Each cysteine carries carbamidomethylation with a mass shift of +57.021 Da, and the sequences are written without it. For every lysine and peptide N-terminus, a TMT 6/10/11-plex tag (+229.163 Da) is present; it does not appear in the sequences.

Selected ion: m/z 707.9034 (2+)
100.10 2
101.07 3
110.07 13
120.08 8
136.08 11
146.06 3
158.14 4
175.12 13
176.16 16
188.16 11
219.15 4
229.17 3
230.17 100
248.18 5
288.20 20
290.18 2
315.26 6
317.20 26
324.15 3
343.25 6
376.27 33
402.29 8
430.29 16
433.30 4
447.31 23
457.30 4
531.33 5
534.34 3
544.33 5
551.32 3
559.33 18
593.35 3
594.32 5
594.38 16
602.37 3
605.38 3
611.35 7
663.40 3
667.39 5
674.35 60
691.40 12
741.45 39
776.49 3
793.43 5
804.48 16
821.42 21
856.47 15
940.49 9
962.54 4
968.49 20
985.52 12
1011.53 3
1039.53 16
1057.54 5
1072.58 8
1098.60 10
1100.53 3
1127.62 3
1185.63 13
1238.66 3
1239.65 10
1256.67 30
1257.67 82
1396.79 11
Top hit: SLEDFFAK (prob. 99%)
Modifications: only the fixed ones
Formula: C61[13C]8H105N11[15N]2O18
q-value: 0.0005
Source protein: Protein CDV3 homolog (NEMVEDRAFT_v1g244991, A7SFV4)
Residues: 6-13
Taxon: Nematostella vectensis
Precursor neutral mass: 1413.792 Da
Ion assignments:
376.27	y1
447.31	y2
594.38	y3
741.45	y4
856.47	y5
985.52	y6
1098.60	y7
317.20	b1
430.29	b2
559.33	b3
674.35	b4
821.42	b5
968.49	b6
1039.53	b7
402.29	a2
531.33	a3
793.43	a5
940.49	a6
1011.53	a7
120.08	imm(F)
230.17	tag ion

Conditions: Source species: Nematostella vectensis. Sample details: material: decellularized mesoglea (extracellular matrix). Proteins were digested with trypsin. The instrument used was Q Exactive.